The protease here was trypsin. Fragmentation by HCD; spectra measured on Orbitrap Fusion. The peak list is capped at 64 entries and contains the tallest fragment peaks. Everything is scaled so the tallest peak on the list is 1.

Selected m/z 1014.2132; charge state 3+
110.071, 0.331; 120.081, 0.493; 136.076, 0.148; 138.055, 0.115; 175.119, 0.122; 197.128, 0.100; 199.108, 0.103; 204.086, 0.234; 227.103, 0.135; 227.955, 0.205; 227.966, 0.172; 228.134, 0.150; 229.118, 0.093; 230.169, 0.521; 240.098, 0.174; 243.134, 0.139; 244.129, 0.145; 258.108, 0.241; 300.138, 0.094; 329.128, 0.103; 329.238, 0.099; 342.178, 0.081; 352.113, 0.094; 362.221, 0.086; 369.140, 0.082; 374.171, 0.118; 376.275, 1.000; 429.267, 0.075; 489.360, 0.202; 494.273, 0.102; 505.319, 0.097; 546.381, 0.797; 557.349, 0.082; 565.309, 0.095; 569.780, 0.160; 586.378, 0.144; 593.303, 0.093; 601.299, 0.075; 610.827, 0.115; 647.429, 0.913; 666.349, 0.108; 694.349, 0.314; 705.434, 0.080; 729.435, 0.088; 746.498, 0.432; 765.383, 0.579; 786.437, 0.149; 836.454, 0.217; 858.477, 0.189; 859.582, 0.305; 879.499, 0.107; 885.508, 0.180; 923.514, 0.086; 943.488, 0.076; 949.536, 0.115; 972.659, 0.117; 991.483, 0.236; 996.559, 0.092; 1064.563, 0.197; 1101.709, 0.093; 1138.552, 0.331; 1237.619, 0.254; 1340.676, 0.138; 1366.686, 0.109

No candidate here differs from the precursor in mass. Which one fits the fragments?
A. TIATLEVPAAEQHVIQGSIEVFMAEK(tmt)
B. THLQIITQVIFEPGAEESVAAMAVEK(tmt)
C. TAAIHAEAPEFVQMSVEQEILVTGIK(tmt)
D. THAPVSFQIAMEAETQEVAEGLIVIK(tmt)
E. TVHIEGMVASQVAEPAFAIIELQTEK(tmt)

It is C, TAAIHAEAPEFVQMSVEQEILVTGIK(tmt).

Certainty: confident, 99%
Fragment ions: 110.071: imm. H | 120.081: imm. F | 199.108: int PE-CO | 227.103: int PE | 228.134: int VQ | 229.118: int VE | 230.169: whole tag | 240.098: int EQ-H2O | 243.134: int EI | 244.129: b3 | 258.108: int EQ | 374.171: int PEF | 376.275: y1 | 489.360: y2 | 494.273: b5 | 546.381: y3 | 565.309: b6 | 569.780: b11++ | 601.299: int PEFVQ | 647.429: y4 | 694.349: b7 | 729.435: y11++ | 746.498: y5 | 765.383: b8 | 859.582: y6 | 972.659: y7 | 991.483: b10 | 1101.709: y8 | 1138.552: b11 | 1237.619: b12